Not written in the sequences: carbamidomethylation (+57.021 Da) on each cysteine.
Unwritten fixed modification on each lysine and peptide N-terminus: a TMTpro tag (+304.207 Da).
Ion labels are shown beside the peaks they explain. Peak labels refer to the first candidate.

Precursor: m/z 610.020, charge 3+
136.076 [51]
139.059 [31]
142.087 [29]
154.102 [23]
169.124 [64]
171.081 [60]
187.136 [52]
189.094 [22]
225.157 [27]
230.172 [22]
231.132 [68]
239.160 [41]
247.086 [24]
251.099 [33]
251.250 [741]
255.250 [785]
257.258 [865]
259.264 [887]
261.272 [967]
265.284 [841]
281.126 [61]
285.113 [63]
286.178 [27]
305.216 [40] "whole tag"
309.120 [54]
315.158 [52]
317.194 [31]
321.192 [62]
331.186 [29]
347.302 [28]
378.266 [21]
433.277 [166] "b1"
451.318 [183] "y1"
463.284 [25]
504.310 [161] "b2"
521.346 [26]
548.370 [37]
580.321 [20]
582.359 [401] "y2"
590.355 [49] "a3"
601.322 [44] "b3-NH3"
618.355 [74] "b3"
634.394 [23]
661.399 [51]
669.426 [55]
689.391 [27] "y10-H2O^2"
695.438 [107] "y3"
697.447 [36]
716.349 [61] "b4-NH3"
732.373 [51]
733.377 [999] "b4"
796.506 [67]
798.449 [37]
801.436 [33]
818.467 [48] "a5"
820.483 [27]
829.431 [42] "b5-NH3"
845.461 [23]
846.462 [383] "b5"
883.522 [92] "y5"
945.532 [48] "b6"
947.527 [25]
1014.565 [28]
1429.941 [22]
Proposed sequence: QANDLVSTLMK
Reliability: very high
Mods: only the fixed ones; Chemical formula: C67[13C]14H140N16[15N]4O24S; Calculated mass: 1827.0421 Da; Bonds covered: 9 of 10; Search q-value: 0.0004; Measured neutral mass: 1827.038 Da; Order not shown by the fragments: S7-T8

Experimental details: Organism(s): Cricetulus griseus. Sample conditions: run type: fraction series; strain: CHO-K1 GS; material: cells; extract: tryptic peptides, high pH reversed-phase fraction; fraction: fraction 3. Proteolysis: trypsin. Acquisition was done on timsTOF Pro.